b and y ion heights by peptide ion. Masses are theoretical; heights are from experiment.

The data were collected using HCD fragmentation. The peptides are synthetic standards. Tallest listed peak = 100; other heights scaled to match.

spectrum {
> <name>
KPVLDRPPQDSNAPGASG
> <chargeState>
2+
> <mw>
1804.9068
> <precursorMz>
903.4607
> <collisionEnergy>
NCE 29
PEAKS
(163.07 2) y2
(226.15 6) b2
(234.11 2) y3
(291.13 2) y4
(325.22 7) b3
(388.18 100) y5
(438.31 6) b4
(459.22 11) y6
(553.33 9) b5
(573.82 3) b10²⁺
(660.29 2) y8
(674.35 8) b12²⁺
(709.44 17) b6
(709.87 37) b13²⁺
(758.40 10) b14²⁺
(786.91 13) b15²⁺
(822.43 34) b16²⁺
(839.41 4) y17²⁺
(865.94 17) b17²⁺
(1031.60 2) b9
(1097.49 10) y12
(1146.63 11) b10
(1233.66 1) b11
(1253.59 6) y13
(1347.70 5) b12
(1368.61 3) y14
(1418.74 21) b13
(1481.70 2) y15
}

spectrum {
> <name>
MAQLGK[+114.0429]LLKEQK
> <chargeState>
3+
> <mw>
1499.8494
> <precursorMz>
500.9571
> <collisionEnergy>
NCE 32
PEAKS
(147.11 26) y1
(203.08 31) b2
(275.17 23) y2
(331.14 26) b3
(372.20 1) b6²⁺
(379.74 2) y6²⁺
(404.21 18) y3
(444.23 3) b4
(500.81 28) y7²⁺
(529.32 66) y8²⁺
(532.31 38) y4
(585.86 88) y9²⁺
(645.39 33) y5
(649.89 34) y10²⁺
(685.41 100) y11²⁺
(758.48 36) y6
(1000.61 6) y7
(1057.64 33) y8
(1170.72 13) y9
}

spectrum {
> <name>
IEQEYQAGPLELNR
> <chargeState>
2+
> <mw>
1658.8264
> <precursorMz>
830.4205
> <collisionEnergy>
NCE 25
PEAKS
(175.12 8) y1
(243.13 19) b2
(289.16 18) y2
(371.19 28) b3
(402.25 29) y3
(500.24 30) b4
(531.29 19) y4
(580.81 2) y10²⁺
(644.37 2) y5
(663.30 17) b5
(709.36 25) y12²⁺
(741.43 38) y6
(773.88 4) y13²⁺
(791.36 15) b6
(798.45 100) y7
(862.39 20) b7
(869.48 69) y8
(919.42 6) b8
(997.54 39) y9
(1129.55 2) b10
(1160.61 28) y10
(1258.59 3) b11
(1289.65 14) y11
(1371.68 1) b12
(1417.71 6) y12
}

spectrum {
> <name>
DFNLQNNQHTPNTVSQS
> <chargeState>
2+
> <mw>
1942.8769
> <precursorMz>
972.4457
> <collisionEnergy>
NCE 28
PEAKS
(234.11 39) y2
(263.10 30) b2
(321.14 81) y3
(377.15 100) b3
(420.21 11) y4
(490.23 45) b4
(521.26 8) y5
(606.78 1) y11²⁺
(618.29 14) b5
(655.30 1) b11²⁺
(663.81 3) y12²⁺
(712.32 9) b12²⁺
(727.83 4) y13²⁺
(732.35 42) y7
(762.84 32) b13²⁺
(784.38 4) y14²⁺
(812.38 12) b14²⁺
(833.40 11) y8
(841.40 1) y15²⁺
(846.37 7) b7
(855.90 5) b15²⁺
(970.46 14) y9
(974.43 5) b8
(1098.52 4) y10
(1111.49 14) b9
(1212.54 50) b10
(1326.60 19) y12
(1423.63 5) b12
(1454.66 4) y13
(1524.68 3) b13
(1623.75 3) b14
}

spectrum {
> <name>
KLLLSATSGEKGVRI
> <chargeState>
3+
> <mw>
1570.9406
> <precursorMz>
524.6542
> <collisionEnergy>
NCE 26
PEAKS
(242.19 11) b2
(286.70 3) y5²⁺
(288.20 1) y2
(355.27 6) b3
(379.73 3) y7²⁺
(423.25 3) y8²⁺
(444.29 11) y4
(468.35 4) b4
(473.77 4) y9²⁺
(509.29 8) y10²⁺
(552.80 39) y11²⁺
(572.39 5) y5
(609.35 45) y12²⁺
(626.42 2) b6
(665.89 100) y13²⁺
(701.43 1) y6
(722.43 61) y14²⁺
(758.45 4) y7
(845.48 3) y8
(946.53 2) y9
(1000.57 2) b10
(1017.57 1) y10
(1104.60 3) y11
(1217.68 1) y12
}